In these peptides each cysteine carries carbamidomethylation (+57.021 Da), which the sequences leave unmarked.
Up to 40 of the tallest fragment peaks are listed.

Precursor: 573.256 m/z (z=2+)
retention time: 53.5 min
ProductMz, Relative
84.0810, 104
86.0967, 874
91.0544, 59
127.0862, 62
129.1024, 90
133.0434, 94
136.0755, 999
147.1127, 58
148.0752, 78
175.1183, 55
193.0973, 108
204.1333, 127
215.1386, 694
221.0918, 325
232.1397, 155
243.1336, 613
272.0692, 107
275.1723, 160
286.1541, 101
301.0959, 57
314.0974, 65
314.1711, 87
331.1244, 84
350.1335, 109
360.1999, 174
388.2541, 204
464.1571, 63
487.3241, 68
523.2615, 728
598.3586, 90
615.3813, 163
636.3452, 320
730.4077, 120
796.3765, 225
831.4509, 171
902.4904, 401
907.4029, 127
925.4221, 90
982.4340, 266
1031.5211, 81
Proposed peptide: YGT[+27.9949]CIYQGR
Confidence: 90%
Competing matches: nothing close
Mods: formylation on T3; Elemental formula: C49H72N14O16S; Monoisotopic mass: 1144.4971 Da; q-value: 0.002; Precursor neutral mass: 1144.497 Da
Matched peaks: 86.0967 Imm-L/I | 133.0434 Imm-C(cam) | 136.0755 Imm-Y | 175.1183 y1 | 193.0973 a2 | 221.0918 b2 | 232.1397 y2 | 350.1335 b3 | 360.1999 y3 | 523.2615 y4 | 636.3452 y5 | 796.3765 y6 | 907.4029 y7-H2O | 925.4221 y7 | 982.4340 y8

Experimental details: The biological source of the sample is Homo sapiens. The sample: material: wound fluid; clinical group: fingertip amputation wound; treatment: silicone finger cap. The protease here was trypsin. Measurements were performed with Q Exactive HF as the instrument.